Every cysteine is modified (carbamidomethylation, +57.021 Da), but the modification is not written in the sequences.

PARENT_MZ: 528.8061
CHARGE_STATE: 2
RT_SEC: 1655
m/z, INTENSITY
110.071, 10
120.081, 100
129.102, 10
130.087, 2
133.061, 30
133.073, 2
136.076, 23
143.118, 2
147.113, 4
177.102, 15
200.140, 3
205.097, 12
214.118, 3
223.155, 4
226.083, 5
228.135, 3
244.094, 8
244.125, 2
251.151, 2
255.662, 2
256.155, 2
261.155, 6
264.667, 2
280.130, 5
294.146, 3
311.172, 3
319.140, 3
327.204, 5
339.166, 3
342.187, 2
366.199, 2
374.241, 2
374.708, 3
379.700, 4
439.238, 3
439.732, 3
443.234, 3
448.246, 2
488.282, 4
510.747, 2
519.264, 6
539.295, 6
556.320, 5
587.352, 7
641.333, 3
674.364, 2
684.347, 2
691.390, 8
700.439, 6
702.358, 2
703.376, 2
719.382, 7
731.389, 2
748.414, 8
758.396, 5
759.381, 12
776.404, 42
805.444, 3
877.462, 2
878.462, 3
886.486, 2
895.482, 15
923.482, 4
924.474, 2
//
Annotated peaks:
129.102 y1-H2O+
130.087 y1-NH3+
147.113 y1+
226.083 b2-H2O+
244.094 b2+
261.155 y2+
339.166 b3-H2O+
374.241 y3+
488.282 y4+
587.352 y5+
700.439 y6+
First choice: ENIIVNINK
Conf.: 90%
Molecular formula: C46H81N13O15
Monoisotopic mass: 1055.5975 Da
Precursor mass error: +0.1 ppm
Share of listed intensity explained: 12%
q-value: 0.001
Order not fixed by the main ion series: E1-N2
Probable co-eluting peptide: QGRTLYGFGG, 2+, precursor 528.27. Ions: y2+ 133.061, y3+ 280.130, b3+ 342.187, b4+ 443.234, b5+ 556.320, b6+ 719.382, b7+ 776.404, b8+ 923.482

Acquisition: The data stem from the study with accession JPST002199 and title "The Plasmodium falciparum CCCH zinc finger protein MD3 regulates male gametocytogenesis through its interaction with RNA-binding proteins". Recorded for this sample: organism: Plasmodium falciparum. Enzyme used for proteolysis: trypsin. Fragmentation was carried out by HCD.